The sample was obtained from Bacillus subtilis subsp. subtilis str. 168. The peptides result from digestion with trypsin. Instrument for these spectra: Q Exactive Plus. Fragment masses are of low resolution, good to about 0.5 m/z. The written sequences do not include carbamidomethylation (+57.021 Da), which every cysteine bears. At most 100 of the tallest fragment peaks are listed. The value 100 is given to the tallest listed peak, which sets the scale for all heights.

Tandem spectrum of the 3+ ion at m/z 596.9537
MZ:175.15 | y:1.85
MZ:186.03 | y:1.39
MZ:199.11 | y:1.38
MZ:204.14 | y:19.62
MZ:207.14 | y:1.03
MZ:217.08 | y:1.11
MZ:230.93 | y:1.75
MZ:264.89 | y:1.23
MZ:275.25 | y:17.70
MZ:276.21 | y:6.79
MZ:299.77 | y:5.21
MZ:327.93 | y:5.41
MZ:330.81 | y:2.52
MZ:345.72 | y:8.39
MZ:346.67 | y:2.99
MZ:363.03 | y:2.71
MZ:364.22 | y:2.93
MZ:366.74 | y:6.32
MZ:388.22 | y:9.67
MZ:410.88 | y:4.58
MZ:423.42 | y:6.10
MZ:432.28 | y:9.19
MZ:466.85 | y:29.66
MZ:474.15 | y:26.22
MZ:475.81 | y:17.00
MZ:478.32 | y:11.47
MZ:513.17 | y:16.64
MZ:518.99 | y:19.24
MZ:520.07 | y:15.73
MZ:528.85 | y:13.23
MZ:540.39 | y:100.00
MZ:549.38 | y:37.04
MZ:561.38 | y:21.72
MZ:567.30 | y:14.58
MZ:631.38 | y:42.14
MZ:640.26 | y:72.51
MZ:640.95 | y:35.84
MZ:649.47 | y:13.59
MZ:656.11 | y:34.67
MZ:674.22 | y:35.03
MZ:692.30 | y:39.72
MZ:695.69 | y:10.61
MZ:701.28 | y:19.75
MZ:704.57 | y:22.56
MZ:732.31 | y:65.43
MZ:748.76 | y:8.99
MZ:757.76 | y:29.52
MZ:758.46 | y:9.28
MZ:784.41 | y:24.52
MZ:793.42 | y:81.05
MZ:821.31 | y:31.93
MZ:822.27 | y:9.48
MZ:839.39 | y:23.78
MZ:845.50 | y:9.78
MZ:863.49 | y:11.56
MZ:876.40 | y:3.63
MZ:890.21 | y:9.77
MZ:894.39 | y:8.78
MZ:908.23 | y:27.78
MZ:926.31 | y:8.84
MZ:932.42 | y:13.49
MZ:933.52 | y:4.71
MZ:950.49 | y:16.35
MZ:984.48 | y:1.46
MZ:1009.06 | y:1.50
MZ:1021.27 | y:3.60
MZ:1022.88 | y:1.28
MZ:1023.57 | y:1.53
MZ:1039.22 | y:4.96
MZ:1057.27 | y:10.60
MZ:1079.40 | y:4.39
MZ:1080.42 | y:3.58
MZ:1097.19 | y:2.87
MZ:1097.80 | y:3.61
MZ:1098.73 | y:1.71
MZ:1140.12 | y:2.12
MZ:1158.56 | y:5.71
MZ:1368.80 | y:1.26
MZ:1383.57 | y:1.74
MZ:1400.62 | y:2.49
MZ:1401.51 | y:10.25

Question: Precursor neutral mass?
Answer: Neutral mass: 1787.839 Da; formula: (m/z − 1.00728) × 3.

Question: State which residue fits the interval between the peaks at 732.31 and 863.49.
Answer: Observed difference: 131.18. Matching residue: methionine (M). Residue mass: 131.04.

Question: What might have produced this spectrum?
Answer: ESFQSIFSMTNEIAGK, probability 0.99

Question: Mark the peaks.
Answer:
mz,ion
204.14,y2 +GK
275.25,y3 +A
388.22,y4 +I
631.38,y6 +NE
732.31,y7 +T
366.74,y7^2
863.49,y8 +M
432.28,y8^2
950.49,y9 +S
475.81,y9^2
549.38,y10^2 +F
649.47,y12^2 +SI
217.08,b2 +ES
364.22,b3 +F
692.30,b6 +QSI
839.39,b7 +F
926.31,b8 +S
1158.56,b10 +MT
1401.51,b12 +NE
701.28,b12^2
757.76,b13^2 +I
793.42,b14^2 +A
423.42,y8-18^2
932.42,y9-18
466.85,y9-18^2
540.39,y10-18^2
704.57,y13-18^2
474.15,b4-18
674.22,b6-18
748.76,b13-18^2
784.41,b14-18^2
933.52,y9-18 isotope

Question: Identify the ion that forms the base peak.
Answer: m/z 540.39 is assigned as y10-18^2, that is, the last 10 residues (FSMTNEIAGK), charge 2+ after loss of water.

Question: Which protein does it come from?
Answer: Methyl-accepting chemotaxis protein McpB (mcpB, P39215), residues 570 to 585.